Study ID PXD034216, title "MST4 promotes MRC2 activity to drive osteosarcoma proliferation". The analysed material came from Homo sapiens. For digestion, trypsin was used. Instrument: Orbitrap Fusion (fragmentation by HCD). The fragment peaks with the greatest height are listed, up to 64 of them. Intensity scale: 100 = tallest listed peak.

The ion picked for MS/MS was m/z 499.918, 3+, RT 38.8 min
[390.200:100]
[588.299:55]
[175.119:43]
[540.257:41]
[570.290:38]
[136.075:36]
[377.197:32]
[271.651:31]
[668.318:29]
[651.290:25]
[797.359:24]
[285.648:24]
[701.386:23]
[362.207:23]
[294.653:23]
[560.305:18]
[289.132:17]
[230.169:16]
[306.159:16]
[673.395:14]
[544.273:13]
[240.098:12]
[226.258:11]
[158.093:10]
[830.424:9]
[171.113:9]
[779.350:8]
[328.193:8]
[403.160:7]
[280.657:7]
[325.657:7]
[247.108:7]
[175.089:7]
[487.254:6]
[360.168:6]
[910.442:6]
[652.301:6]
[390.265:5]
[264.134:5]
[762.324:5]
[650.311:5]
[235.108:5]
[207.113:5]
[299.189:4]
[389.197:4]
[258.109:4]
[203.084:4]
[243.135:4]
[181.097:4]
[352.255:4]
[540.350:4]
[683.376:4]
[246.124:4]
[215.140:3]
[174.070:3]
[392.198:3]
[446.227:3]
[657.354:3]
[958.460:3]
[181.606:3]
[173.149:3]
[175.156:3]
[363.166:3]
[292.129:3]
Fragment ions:
136.075 immonium Y
158.093 y1-NH3
175.089 AM-CO internal
175.119 y1
203.084 AM internal
207.113 YA-CO internal
215.140 TL internal
230.169 intact tag
235.108 YA internal
240.098 EQ-H2O internal
243.135 LE internal
258.109 EQ internal
264.134 QY-CO internal
289.132 y2-NH3
292.129 QY internal
306.159 y2
360.168 y3-NH3
362.207 a1
363.166 QYA internal
377.197 y3
390.200 b1
487.254 b2
540.257 y4
560.305 a3
570.290 b3-H2O
588.299 b3
651.290 y5-NH3
668.318 y5
683.376 b4-H2O
701.386 b4
779.350 y6-H2O
797.359 y6
830.424 b5
910.442 y7
Rank 1: (tmt)-C(cam)PTLEQYAMR
Match confidence: 0.99
PTMs: a TMT 6/10/11-plex tag on the N-terminus and carbamidomethylation on C1
Chemical formula: C61[13C]4H105N16[15N]O19S2
Explained intensity: 74%
Species: Homo sapiens